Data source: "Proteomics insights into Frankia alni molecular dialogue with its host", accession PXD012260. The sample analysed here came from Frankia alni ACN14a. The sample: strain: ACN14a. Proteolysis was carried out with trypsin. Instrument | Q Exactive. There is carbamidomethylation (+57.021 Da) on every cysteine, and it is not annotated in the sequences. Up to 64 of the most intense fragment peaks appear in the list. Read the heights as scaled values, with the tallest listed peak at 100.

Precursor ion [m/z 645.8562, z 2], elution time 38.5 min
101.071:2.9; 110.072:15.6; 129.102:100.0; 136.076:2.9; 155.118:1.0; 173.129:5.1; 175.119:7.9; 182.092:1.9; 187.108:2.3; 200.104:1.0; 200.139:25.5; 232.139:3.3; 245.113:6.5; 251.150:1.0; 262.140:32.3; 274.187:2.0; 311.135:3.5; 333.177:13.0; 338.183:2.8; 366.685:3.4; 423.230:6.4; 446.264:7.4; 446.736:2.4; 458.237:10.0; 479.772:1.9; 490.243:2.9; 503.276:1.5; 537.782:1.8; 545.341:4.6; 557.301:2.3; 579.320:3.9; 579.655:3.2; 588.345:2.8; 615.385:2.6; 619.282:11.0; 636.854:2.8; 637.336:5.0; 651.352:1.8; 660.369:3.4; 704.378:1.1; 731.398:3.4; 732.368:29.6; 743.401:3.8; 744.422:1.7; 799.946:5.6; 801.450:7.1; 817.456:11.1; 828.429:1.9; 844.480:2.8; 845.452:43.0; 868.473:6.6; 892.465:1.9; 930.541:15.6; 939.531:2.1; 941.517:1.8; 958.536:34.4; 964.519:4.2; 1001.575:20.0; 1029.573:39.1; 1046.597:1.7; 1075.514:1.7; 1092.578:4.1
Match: RFGEEIILAKD
Match confidence: 0.99
Could also be: n/a
Modifications: none | Formula: C58H95N15O18 | Precursor error: -0.1 ppm | Explained intensity: 56% | Bond coverage: 6 of 10 | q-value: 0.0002 | From protein: Dehydrogenase (FRAAL2449, Q0RMZ8) | Species: Frankia alni | Neutral mass: 1289.698 Da
Peak labels:
101.071:2.9 (none); 110.072:15.6 (none); 129.102:100.0 (none); 136.076:2.9 (none); 155.118:1.0 (none); 173.129:5.1 (none); 175.119:7.9 (none); 182.092:1.9 (none); 187.108:2.3 (none); 200.104:1.0 (none); 200.139:25.5 (internal-AK); 232.139:3.3 (none); 245.113:6.5 (y2-NH3); 251.150:1.0 (none); 262.140:32.3 (y2); 274.187:2.0 (none); 311.135:3.5 (none); 333.177:13.0 (y3); 338.183:2.8 (none); 366.685:3.4 (b6^2); 423.230:6.4 (b7^2); 446.264:7.4 (y4); 446.736:2.4 (none); 458.237:10.0 (none); 479.772:1.9 (b8^2); 490.243:2.9 (b4); 503.276:1.5 (none); 537.782:1.8 (none); 545.341:4.6 (none); 557.301:2.3 (none); 579.320:3.9 (none); 579.655:3.2 (none); 588.345:2.8 (none); 615.385:2.6 (none); 619.282:11.0 (b5); 636.854:2.8 (p-H2O^2); 637.336:5.0 (none); 651.352:1.8 (none); 660.369:3.4 (none); 704.378:1.1 (a6); 731.398:3.4 (none); 732.368:29.6 (b6); 743.401:3.8 (none); 744.422:1.7 (none); 799.946:5.6 (none); 801.450:7.1 (none); 817.456:11.1 (a7); 828.429:1.9 (b7-NH3); 844.480:2.8 (none); 845.452:43.0 (b7); 868.473:6.6 (none); 892.465:1.9 (none); 930.541:15.6 (a8); 939.531:2.1 (none); 941.517:1.8 (b8-NH3); 958.536:34.4 (b8); 964.519:4.2 (none); 1001.575:20.0 (a9); 1029.573:39.1 (b9); 1046.597:1.7 (none); 1075.514:1.7 (none); 1092.578:4.1 (none)